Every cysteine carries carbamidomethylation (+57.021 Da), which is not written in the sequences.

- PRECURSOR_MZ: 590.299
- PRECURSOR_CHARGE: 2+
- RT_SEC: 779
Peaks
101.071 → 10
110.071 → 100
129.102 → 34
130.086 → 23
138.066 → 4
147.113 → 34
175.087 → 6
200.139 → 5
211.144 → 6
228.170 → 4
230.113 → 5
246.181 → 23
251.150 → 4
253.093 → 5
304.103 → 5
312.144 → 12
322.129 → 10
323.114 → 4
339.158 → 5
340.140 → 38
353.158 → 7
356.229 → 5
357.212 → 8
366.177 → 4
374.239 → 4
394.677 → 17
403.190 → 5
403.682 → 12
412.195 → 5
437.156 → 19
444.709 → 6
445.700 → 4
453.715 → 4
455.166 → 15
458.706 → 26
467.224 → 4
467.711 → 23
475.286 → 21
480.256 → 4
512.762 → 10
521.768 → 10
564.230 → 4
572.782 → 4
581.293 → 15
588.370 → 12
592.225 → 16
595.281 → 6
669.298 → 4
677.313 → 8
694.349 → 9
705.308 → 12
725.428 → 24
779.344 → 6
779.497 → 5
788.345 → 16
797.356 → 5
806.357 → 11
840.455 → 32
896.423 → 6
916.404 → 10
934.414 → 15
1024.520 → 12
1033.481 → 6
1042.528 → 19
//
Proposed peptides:
1) HW[Oxidation]DHLTQVK (probable, 90%)
PTMs: oxidation on W2 | Explained intensity: 87% | Taxon: Homo sapiens | Precursor neutral mass: 1178.583 Da | Order taken from the database: none
Peak identities: Q immonium = 101.071, H immonium = 110.071, y1-H2O = 129.102, y1-NH3 = 130.086, y1 = 147.113, y2-H2O = 228.170, internal-TQ = 230.113, y2 = 246.181, internal-HL = 251.150, internal-DH = 253.093, a2 = 312.144, b2-H2O = 322.129, b2 = 340.140, b5²⁺ = 353.158, y3-H2O = 356.229, y3-NH3 = 357.212, internal-DHL = 366.177, y3 = 374.239, b6-H2O²⁺ = 394.677, b6²⁺ = 403.682, b3-H2O = 437.156, b3 = 455.166, b7-H2O²⁺ = 458.706, internal-DHLT = 467.224, b7²⁺ = 467.711, y4 = 475.286, internal-HLTQ = 480.256, y8-H2O²⁺ = 512.762, y8²⁺ = 521.768, a4 = 564.230, precursor-H2O²⁺ = 581.293, y5 = 588.370, b4 = 592.225, a5 = 677.313, b5 = 705.308, y6 = 725.428, b6-H2O = 788.345, b6 = 806.357, y7 = 840.455, b7-H2O = 916.404, b7 = 934.414, y8-H2O = 1024.520, b8 = 1033.481, y8 = 1042.528

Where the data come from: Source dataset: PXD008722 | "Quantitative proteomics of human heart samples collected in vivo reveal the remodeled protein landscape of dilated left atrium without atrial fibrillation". The specimen is from Homo sapiens. The sample: material: right atrium biopsy; clinical group: mitral valve regurgitation; fraction: 2. Proteolytic enzyme: trypsin. Instrument: Q Exactive; fragmentation: HCD.